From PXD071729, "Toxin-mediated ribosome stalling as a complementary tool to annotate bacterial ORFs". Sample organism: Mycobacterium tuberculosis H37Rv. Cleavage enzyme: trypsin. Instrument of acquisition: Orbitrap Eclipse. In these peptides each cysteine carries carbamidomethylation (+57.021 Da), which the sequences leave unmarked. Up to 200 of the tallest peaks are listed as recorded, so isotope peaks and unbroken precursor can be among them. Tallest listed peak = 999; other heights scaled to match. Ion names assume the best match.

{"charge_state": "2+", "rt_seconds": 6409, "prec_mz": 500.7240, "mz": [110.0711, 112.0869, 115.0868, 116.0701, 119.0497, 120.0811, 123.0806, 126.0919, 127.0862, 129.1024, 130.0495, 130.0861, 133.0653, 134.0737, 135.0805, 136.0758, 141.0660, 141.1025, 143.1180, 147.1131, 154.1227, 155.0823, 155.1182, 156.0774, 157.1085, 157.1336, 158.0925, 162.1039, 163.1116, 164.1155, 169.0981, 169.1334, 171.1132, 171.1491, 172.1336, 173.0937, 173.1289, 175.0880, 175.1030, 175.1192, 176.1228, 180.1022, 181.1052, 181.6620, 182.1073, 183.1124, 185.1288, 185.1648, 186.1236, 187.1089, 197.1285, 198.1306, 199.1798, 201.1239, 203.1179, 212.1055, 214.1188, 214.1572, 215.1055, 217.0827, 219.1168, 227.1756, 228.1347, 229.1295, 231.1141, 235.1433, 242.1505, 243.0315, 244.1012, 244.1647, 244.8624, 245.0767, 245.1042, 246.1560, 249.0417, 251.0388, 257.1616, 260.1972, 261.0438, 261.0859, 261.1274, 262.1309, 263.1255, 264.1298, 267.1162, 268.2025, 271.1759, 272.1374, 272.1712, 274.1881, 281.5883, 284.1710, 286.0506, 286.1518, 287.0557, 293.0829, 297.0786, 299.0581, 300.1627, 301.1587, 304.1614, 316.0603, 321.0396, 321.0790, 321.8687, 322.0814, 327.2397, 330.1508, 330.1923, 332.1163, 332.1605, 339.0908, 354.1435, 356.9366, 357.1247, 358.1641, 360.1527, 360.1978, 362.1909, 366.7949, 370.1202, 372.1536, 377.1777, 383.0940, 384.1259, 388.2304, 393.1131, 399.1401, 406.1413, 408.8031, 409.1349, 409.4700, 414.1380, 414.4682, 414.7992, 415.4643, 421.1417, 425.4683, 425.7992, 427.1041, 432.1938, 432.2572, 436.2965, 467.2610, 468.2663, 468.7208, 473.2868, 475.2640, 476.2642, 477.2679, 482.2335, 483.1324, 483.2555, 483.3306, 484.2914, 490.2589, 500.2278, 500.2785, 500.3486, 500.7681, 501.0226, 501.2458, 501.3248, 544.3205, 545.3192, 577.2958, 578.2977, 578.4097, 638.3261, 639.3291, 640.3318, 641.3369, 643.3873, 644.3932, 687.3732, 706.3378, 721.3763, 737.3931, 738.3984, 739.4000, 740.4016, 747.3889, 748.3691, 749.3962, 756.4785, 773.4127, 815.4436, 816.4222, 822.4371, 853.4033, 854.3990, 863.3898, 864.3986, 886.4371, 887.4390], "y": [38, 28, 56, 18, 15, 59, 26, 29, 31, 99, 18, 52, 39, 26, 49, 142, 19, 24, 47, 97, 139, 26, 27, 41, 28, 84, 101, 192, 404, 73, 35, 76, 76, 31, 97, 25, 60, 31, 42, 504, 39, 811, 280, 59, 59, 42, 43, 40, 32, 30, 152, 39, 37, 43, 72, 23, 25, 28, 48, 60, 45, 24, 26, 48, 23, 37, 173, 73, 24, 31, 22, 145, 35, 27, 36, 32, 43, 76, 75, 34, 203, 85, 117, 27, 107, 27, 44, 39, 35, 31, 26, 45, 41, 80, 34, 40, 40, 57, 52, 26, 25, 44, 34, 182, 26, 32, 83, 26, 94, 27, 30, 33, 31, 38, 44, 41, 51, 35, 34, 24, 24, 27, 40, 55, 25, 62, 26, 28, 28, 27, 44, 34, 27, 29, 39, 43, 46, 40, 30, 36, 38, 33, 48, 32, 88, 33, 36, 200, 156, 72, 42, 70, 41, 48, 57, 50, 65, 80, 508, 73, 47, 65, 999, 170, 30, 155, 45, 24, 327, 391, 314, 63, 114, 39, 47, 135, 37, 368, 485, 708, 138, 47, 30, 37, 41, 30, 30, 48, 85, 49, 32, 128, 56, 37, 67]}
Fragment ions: 112.09 immonium R-NH3; 120.08 immonium F; 157.11 y1-H2O; 158.09 y1-NH3; 175.12 y1; 176.12 y1 M+1; 231.11 b2-CH4SO; 267.12 a2; 272.14 y2-H2O; 360.15 y3-NH3; 377.18 y3; 406.14 b3-H2O; 490.26 y4; 577.30 y5; 578.30 y5 M+1; 706.34 y6; 853.40 y7; 854.40 y7 M+1
Likeliest peptide: M(+15.99)FESLSDR (prob. 90%)
Modifications: oxidation on M1; Formula: C41H65N11O16S; Bond coverage: 6 of 7; From protein: Signal recognition particle protein (ffh, P9WGD7); Observed mass: 999.433 Da; Order not fixed by the main ion series: S6-D7
Probably co-isolated: LM(+15.99)VYSAAAR [z=2] - 246.16 y2; 261.13 b2; 360.20 b3; 388.23 y4; 475.26 y5; 638.33 y6; 737.39 y7